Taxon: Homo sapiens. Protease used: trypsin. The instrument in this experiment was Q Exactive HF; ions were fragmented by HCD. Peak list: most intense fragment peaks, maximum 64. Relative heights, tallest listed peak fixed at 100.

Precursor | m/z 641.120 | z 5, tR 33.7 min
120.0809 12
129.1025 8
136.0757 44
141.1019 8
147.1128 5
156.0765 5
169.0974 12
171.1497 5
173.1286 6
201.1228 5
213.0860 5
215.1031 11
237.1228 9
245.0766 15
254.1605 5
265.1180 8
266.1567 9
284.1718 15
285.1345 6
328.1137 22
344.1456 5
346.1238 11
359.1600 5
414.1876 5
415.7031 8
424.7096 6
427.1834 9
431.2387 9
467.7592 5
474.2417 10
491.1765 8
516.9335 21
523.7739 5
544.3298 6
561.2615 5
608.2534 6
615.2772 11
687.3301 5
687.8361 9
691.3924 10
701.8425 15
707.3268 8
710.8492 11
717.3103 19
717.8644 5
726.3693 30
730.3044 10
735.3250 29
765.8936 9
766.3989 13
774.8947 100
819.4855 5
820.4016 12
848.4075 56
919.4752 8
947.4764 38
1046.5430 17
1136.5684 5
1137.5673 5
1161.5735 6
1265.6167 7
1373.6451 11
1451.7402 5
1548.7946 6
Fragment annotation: {"F immonium": 120.0809, "y1-H2O": 129.1025, "Y immonium": 136.0757, "int(PA-CO)": 141.1019, "y1": 147.1128, "int(PA)": 169.0974, "int(SL-CO)": 173.1286, "int(SL)": 201.1228, "int(VD)": 215.1031, "int(TY-CO)": 237.1228, "int(DE)": 245.0766, "b2": 254.1605, "int(TY)": 265.1180, "y2": 284.1718, "int(FH)": 285.1345, "int(DET-H2O)": 328.1137, "int(VDE)": 344.1456, "int(DET)": 346.1238, "b6-H2O++": 359.1600, "b3": 414.1876, "b7-H2O++": 415.7031, "b7++": 424.7096, "y3": 431.2387, "y7++": 467.7592, "b8++": 474.2417, "y13+++": 516.9335, "b9++": 523.7739, "y4": 544.3298, "b4": 561.2615, "int(PPAFSD)": 615.2772, "b12-H2O++": 687.3301, "b12-H2O++ isotope": 687.8361, "y5": 691.3924, "a6": 707.3268, "b6-H2O": 717.3103, "y12-NH3++": 717.8644, "y12++": 726.3693, "b6": 735.3250, "y13-H2O++": 765.8936, "y13-H2O++ isotope": 766.3989, "y13++": 774.8947, "y6": 819.4855, "b7": 848.4075, "a8": 919.4752, "b8": 947.4764, "b9": 1046.5430, "y9": 1136.5684, "y9 isotope": 1137.5673, "b10": 1161.5735, "y10-H2O": 1265.6167, "b12-H2O": 1373.6451, "y12": 1451.7402, "y13": 1548.7946}
Top candidate: RPC(cam)FSSLVVDETYVPPAFSDDKFIFHK
Posterior probability: 99%
Close rivals: none in contention
Mods: carbamidomethylation on C3
Elemental formula: C149H217N35O42S
Calculated monoisotopic mass: 3200.5641 Da
Intensity explained: 88%
Bonds covered: 18 of 26
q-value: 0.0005
Source protein: Alpha-fetoprotein (AFP, P02771)
Protein positions: 509-535
Species: Homo sapiens
Observed mass: 3200.564 Da
Residues the ladder does not order: R1-P2, E11-V14, P16-F18, S19-D20